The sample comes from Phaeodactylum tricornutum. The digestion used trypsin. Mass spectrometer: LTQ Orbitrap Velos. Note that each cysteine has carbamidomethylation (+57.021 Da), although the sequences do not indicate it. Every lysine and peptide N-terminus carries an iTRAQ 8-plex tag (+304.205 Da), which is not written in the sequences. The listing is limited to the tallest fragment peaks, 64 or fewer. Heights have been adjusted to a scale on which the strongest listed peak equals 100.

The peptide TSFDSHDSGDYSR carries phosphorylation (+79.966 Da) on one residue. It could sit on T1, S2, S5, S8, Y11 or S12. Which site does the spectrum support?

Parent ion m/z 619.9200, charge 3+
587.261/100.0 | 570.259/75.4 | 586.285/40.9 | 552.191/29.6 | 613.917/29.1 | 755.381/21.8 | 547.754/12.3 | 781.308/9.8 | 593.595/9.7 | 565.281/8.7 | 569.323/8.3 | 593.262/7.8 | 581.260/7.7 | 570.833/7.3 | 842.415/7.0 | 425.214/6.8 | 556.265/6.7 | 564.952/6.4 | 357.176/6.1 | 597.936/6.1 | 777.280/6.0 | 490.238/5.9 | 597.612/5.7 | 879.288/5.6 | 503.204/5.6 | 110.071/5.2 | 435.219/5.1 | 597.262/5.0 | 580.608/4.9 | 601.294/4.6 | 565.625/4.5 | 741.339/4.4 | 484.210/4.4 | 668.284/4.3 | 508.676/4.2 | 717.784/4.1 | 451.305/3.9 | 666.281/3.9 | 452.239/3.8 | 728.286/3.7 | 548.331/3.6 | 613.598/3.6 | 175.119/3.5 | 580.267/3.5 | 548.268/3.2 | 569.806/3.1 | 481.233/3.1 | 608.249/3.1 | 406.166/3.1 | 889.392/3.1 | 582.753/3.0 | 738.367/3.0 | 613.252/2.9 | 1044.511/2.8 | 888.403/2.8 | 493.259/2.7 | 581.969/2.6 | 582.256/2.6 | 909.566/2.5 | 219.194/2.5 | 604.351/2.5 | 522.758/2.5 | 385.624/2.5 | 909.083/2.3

S8, not S5, is consistent with b(6)^2 at 490.238, b(7)^2 at 547.754 and b(5) at 842.415. It is S8, and not Y11, that fits y(3) at 425.214 and y(5) at 597.262. The signal assigned to y(3) at 425.214 and y(5) at 597.262 is compatible with S8 and not with S12. The modification sits at S8, so the peptide is TSFDSHDS(ph)GDYSR.

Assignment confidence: 99%
Annotated peaks: {"110.071": "H immonium", "175.119": "y(1)", "425.214": "y(3)", "481.233": "b(6)-H2O^2", "490.238": "b(6)^2", "503.204": "y(9)-H3PO4^2", "508.676": "y(8)^2", "547.754": "b(7)^2", "552.191": "y(9)^2", "582.256": "b(8)-H3PO4^2", "582.753": "b(8)-H3PO4^2+i", "587.261": "prec-H3PO4^3", "597.262": "y(5)", "613.917": "prec-H2O^3", "666.281": "y(6)-H3PO4", "668.284": "b(10)-H3PO4^2", "755.381": "b(4)", "781.308": "y(7)-H3PO4", "842.415": "b(5)", "879.288": "y(7)"}